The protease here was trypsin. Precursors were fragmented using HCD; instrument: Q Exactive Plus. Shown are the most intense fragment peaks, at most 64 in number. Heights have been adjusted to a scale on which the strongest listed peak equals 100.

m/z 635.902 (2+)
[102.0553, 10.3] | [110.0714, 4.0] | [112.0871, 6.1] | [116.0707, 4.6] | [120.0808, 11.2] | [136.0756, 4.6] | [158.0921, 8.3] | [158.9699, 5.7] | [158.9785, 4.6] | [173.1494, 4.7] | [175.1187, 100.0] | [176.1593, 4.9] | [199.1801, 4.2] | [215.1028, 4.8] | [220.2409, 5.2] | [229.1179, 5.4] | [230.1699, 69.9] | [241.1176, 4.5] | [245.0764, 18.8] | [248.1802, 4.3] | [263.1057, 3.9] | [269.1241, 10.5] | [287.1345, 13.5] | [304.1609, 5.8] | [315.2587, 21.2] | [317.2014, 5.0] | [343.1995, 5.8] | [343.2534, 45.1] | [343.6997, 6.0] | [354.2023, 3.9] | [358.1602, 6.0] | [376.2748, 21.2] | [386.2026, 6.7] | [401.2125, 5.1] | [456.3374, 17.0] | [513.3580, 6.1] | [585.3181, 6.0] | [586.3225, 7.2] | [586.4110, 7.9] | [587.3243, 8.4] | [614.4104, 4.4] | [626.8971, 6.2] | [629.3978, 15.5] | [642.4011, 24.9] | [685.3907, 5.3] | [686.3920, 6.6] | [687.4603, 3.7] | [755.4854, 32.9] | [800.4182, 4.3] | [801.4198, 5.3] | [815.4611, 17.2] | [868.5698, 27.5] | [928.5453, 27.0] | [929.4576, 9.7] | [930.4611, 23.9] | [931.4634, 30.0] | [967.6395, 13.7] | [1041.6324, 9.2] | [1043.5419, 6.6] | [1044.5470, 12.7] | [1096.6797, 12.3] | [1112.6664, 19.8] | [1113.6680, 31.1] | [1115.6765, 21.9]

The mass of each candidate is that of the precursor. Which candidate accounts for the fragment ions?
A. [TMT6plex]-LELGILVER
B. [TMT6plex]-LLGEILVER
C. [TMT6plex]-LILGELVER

B, [TMT6plex]-LLGEILVER. The number of matched b and y ions is 10 for A, 13 for B and 10 for C.

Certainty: secure
What each peak is: 175.1187 is y1, 304.1609 is y2, 629.3978 is y5, 815.4611 is y7, 928.5453 is y8, 343.2534 is b1, 456.3374 is b2, 513.3580 is b3, 642.4011 is b4, 755.4854 is b5, 868.5698 is b6, 967.6395 is b7, 1096.6797 is b8, 158.0921 is y1-NH3, 287.1345 is y2-NH3, 386.2026 is y3-NH3, 315.2587 is a1, 614.4104 is a4, 626.8971 is prec-H2O++, 229.1179 is int. VE, 102.0553 is E immonium, 112.0871 is R-NH3 immonium, 230.1699 is cleaved tag